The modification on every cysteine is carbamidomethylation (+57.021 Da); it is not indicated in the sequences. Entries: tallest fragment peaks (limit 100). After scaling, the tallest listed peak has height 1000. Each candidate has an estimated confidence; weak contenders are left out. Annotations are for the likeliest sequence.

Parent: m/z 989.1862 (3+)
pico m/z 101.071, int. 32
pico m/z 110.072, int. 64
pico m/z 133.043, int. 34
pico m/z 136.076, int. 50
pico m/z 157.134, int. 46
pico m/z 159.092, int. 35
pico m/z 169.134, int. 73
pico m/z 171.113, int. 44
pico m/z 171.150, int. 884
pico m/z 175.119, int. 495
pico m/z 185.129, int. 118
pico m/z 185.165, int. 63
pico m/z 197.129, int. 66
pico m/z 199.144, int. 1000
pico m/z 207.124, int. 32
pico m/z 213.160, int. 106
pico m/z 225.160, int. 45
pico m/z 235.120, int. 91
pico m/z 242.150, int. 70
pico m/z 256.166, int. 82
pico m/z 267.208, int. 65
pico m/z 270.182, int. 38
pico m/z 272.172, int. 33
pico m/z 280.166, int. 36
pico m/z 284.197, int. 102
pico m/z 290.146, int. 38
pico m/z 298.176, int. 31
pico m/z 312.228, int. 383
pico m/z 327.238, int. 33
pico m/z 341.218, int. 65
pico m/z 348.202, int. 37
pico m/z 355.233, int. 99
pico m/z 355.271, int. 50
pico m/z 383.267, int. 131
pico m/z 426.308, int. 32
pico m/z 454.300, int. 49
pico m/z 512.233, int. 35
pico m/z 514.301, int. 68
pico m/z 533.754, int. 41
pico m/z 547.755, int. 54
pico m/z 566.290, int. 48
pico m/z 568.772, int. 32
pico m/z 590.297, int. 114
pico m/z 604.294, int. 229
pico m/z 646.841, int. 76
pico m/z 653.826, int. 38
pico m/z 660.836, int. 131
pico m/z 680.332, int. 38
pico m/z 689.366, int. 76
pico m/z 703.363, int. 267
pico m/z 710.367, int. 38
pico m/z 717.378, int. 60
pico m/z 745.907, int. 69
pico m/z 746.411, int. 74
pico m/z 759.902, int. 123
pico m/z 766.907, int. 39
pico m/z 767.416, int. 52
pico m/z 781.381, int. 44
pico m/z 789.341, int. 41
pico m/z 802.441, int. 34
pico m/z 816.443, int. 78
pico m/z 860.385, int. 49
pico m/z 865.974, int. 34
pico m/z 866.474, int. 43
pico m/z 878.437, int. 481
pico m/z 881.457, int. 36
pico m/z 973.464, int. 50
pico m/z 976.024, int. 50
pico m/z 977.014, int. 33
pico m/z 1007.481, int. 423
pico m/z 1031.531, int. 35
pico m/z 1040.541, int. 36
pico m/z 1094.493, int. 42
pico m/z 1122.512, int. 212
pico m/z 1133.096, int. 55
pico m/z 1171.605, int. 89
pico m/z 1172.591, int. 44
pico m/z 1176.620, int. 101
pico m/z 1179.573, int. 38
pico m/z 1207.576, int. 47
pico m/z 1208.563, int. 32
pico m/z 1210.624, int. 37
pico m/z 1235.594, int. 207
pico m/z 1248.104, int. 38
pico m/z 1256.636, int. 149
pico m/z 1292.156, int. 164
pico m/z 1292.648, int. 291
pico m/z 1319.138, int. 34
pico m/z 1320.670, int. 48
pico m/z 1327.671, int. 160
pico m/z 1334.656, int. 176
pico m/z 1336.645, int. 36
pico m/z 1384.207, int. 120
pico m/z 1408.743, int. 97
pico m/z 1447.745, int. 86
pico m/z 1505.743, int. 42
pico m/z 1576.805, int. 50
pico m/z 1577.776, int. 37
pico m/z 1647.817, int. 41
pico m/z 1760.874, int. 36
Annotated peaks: y1 +R = 175.119 | y2 +D = 290.146 | y4 +YL = 566.290 | y5 +N = 680.332 | y6 +T = 781.381 | y7 +P = 878.437 | y8 +E = 1007.481 | y9 +D = 1122.512 | y10 +L = 1235.594 | y11 +V = 1334.656 | y12 +I = 1447.745 | y16++ = 976.024 | y18++ +WQ = 1133.096 | y19++ +S = 1176.620 | y20++ +C = 1256.636 | y21++ +A = 1292.156 | y22++ +A = 1327.671 | y23++ +L = 1384.207 | b2 +VV = 199.144 | b3 +L = 312.228 | b4 +A = 383.267 | b5 +A = 454.300 | b10 = 1171.605 | b12++ +PH = 703.363 | b13++ +L = 759.902 | b14++ +I = 816.443 | b15++ +V = 865.974 | y17-NH3++ = 1031.531 | y20-NH3++ = 1248.104 | y22-NH3++ = 1319.138 | a2 = 171.150 | a4 = 355.271 | a5 = 426.308 | internal LA-CO = 157.134 | internal LA = 185.129 | internal VL-CO = 185.165 | internal PH-CO = 207.124 | internal VL = 213.160 | internal PH = 235.120 | internal LAA = 256.166 | internal VLA = 284.197 | internal PHL = 348.202 | internal VLAA = 355.233 | imm. Q = 101.071 | imm. H = 110.072 | imm. C(cam) = 133.043 | imm. Y = 136.076 | imm. W = 159.092 | b15++ isotope = 866.474 | y21++ isotope = 1292.648
Candidates: {"VVLAACSWQRPHLIVLDEPTNYLDR": "confident"}
Mods: only the fixed ones; Elemental formula: C133H209N37O38S; Precursor mass error: +3.0 ppm; Cleavages seen: 20 of 24; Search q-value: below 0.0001; Organism: Neurospora crassa; Measured neutral mass: 2964.537 Da; Residues the ladder does not order: W8-Q9, P11-H12, Y22-L23

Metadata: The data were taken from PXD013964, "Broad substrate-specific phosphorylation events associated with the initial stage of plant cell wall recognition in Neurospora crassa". Organism of origin: Neurospora crassa. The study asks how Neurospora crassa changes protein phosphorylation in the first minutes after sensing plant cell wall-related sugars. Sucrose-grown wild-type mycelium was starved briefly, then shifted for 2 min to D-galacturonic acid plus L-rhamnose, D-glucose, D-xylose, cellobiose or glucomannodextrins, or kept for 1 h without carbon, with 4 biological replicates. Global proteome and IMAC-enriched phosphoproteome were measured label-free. Experimental condition: strain: FGSC 2489; genotype: wild type; medium: Vogel's salts, pre-grown on 2% sucrose; treatment: D-galacturonic acid + L-rhamnose; dose: 1 mM each; time: 2 minute. Protease: trypsin. Mass spectrometer: Q Exactive.